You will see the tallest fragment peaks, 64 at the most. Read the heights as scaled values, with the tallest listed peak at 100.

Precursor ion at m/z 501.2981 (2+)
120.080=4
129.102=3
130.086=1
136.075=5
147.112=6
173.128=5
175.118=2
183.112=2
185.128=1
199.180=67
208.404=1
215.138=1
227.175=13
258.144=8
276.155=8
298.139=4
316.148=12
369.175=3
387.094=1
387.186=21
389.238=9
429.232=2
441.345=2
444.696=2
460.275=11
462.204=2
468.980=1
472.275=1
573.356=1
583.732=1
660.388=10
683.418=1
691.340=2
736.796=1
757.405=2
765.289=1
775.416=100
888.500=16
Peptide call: LIDSIAIEK - secure
Modified residues: none
Formula: C45H80N10O15
Precursor error: +1.2 ppm
Peak labels: 775.416 [y7]; 199.180 [a2]; 387.186 [internal DSIA]; 888.500 [y8]; 227.175 [b2]; 316.148 [internal IDS]; 460.275 [y4]; 660.388 [y6]; 389.238 [y3]; 258.144 [y2-H2O]; 276.155 [y2]; 147.112 [y1]; 298.139 [internal IDS-H2O]; 129.102 [y1-H2O]; 757.405 [y7-H2O]; 429.232 [b4]; 185.128 [internal IA]; 573.356 [y5]; 130.086 [y1-NH3]

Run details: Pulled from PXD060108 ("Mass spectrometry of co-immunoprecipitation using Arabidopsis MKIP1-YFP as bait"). The sample is from Arabidopsis thaliana. Recorded for this sample: strain: Col-0; extract: anti-YFP co-immunoprecipitate. Proteolysis: trypsin. Acquisition instrument: Q Exactive. Where isotope peaks gave a fragment's charge, it was converted to its singly charged m/z.